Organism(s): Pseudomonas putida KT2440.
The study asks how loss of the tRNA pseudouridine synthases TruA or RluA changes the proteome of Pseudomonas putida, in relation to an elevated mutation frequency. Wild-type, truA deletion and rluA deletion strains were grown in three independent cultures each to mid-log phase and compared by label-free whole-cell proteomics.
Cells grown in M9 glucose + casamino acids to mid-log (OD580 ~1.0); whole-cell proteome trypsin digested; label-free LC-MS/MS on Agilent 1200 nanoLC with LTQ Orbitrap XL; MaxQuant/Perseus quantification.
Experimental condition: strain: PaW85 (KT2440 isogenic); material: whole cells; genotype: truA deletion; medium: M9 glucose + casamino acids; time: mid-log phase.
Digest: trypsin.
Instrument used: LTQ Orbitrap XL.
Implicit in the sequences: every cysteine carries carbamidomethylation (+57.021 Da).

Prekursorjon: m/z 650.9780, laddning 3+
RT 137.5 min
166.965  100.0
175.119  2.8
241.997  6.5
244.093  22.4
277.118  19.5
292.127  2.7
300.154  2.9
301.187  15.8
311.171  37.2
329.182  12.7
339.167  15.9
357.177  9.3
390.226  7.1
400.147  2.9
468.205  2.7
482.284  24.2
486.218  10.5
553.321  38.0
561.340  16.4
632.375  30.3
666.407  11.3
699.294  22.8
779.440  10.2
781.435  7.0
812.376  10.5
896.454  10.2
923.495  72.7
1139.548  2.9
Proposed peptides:
1) MMHADLIDQDDLAGHLR (prob. 99%)
Intensity explained: 27%; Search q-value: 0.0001; Source protein: Uncharacterized protein (PP_0299, Q88R35); Residues: 68-84; Organism: Pseudomonas putida; Measured neutral mass: 1949.912 Da; Residues the ladder does not order: M1-H3, A4-L6, D8-Q9, G14-L16
Fragment ions: 175.119 [y1], 300.154 [internal-ADL], 357.177 [internal-IDQ], 400.147 [b3], 482.284 [y4], 553.321 [y5], 666.407 [y6], 699.294 [b6], 781.435 [y7], 812.376 [b7], 896.454 [y8], 1139.548 [y10]